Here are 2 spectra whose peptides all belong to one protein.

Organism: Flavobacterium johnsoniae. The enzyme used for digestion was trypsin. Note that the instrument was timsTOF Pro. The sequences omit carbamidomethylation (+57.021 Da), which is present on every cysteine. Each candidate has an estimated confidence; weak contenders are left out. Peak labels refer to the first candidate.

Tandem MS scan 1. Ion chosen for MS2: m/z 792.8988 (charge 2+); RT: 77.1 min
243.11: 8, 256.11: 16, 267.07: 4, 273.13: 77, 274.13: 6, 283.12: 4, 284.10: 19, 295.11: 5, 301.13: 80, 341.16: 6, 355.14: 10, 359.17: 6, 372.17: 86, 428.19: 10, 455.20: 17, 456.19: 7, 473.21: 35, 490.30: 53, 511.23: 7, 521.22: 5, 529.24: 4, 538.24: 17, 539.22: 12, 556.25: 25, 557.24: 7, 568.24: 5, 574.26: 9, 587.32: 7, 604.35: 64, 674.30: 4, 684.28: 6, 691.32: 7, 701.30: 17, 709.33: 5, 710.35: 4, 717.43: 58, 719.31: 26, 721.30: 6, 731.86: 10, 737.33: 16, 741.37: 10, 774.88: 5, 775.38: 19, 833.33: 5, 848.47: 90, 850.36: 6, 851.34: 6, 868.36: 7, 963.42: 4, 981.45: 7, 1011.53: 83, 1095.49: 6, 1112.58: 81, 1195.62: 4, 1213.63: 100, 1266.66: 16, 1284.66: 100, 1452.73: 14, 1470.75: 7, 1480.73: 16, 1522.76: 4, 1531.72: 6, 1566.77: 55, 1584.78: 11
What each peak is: 1284.66 (y11); 1213.63 (y10); 848.47 (y7); 372.17 (b3); 1011.53 (y8); 1112.58 (y9); 301.13 (b2); 273.13 (a2); 604.35 (y5); 717.43 (y6); 490.30 (y4); 473.21 (b4); 719.31 (b6-H2O); 556.25 (b5-H2O); 284.10 (b2-NH3); 455.20 (b4-H2O); 1266.66 (y11-H2O); 737.33 (b6); 1452.73 (y12-H2O); 1584.78 (parent); 355.14 (b3-NH3); 574.26 (b5); 981.45 (b8); 587.32 (y5-NH3); 456.19 (b4-NH3); 1470.75 (y12); 868.36 (b7); 850.36 (b7-H2O); 1095.49 (b9); 359.17 (internal WAT); 341.16 (internal WAT-H2O); 851.34 (b7-NH3); 709.33 (a6); 295.11 (internal YM); 283.12 (b2-H2O); 1195.62 (y10-H2O)
Rank 1: NWATTYMINPFVK (99%)

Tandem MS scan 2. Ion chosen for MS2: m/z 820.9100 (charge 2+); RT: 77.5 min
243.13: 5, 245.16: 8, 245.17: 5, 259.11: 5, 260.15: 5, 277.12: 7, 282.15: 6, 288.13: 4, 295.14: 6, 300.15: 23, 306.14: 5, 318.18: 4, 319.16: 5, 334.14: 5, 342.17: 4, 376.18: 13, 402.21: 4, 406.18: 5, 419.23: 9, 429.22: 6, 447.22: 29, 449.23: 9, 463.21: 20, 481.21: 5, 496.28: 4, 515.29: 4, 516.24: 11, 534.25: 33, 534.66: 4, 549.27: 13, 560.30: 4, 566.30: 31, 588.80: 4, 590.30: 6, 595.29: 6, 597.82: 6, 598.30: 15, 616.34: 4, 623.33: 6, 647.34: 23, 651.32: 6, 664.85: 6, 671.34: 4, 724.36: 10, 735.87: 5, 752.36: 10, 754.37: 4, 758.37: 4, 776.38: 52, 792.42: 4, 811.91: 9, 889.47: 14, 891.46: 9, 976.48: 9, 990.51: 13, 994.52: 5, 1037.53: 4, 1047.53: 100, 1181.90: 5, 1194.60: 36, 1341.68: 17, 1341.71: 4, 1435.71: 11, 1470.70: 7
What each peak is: 1047.53 (y11); 776.38 (y8); 1194.60 (y12); 534.25 (y6); 447.22 (b4); 300.15 (b3); 647.34 (y7); 463.21 (y5); 1341.68 (y13); 889.47 (y9); 990.51 (y10); 376.18 (y4); 516.24 (y6-H2O); 752.36 (b7); 724.36 (a7); 811.91 (parent-H2O²⁺); 976.48 (b9-H2O); 419.23 (a4); 1470.70 (y14); 651.32 (b6); 429.22 (b4-H2O); 282.15 (b3-H2O); 319.16 (y3); 735.87 (y14²⁺); 481.21 (internal EFFG); 671.34 (y13²⁺); 588.80 (y12-H2O²⁺); 758.37 (y8-H2O)
Rank 1: GLEFFGTIELASGGDK (99%)

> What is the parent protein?
Porin (SAMN05444388_101124, A0A1M5FVJ1).

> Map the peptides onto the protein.
NWATTYMINPFVK (344-356), GLEFFGTIELASGGDK (359-374).

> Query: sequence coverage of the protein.
6% (29 of 483 residues).